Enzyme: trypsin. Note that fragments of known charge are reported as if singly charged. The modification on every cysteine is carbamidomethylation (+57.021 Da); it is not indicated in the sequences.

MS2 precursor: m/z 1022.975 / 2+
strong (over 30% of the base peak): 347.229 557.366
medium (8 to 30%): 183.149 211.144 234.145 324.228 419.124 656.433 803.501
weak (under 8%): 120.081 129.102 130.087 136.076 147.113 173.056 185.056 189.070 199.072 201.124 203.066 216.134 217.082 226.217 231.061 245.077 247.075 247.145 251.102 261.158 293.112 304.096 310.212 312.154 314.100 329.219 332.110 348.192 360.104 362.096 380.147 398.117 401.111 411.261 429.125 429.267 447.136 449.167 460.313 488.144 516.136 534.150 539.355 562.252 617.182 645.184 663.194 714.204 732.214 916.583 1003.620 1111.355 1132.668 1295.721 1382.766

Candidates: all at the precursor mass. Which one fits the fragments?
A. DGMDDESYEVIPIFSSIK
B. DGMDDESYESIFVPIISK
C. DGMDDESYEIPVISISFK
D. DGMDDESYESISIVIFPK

B

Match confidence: secure, 99%
Ion assignments: 557.37 -> y5, 347.23 -> y3, 211.14 -> int(PI), 234.15 -> y2, 324.23 -> int(PII), 183.15 -> int(PI-CO), 803.50 -> y7, 656.43 -> y6, 419.12 -> b4, 1003.62 -> y9, 147.11 -> y1, 411.26 -> int(PIIS), 304.10 -> b3, 129.10 -> y1-H2O, 245.08 -> int(DE), 348.19 -> int(SIF), 1132.67 -> y10, 120.08 -> imm. F, 231.06 -> int(DD), 136.08 -> imm. Y, 360.10 -> int(DDE), 539.36 -> y5-H2O, 534.15 -> b5, 916.58 -> y8, 645.18 -> b6-H2O, 1295.72 -> y11, 216.13 -> y2-H2O, 732.21 -> b7-H2O, 130.09 -> y1-NH3, 201.12 -> int(SI), 1382.77 -> y12, 401.11 -> b4-H2O, 293.11 -> int(YE), 380.15 -> int(ESY), 516.14 -> b5-H2O, 460.31 -> y4, 247.08 -> int(MD), 314.10 -> int(DES-H2O), 447.14 -> int(DDES), 217.08 -> int(ES), 251.10 -> int(SY), 663.19 -> b6, 332.11 -> int(DES), 1111.36 -> b10-H2O, 261.16 -> int(IF), 173.06 -> b2, 310.21 -> int(VPI), 247.15 -> int(FV), 189.07 -> int(GM), 329.22 -> y3-H2O, 199.07 -> int(ES-H2O), 203.07 -> int(DD-CO)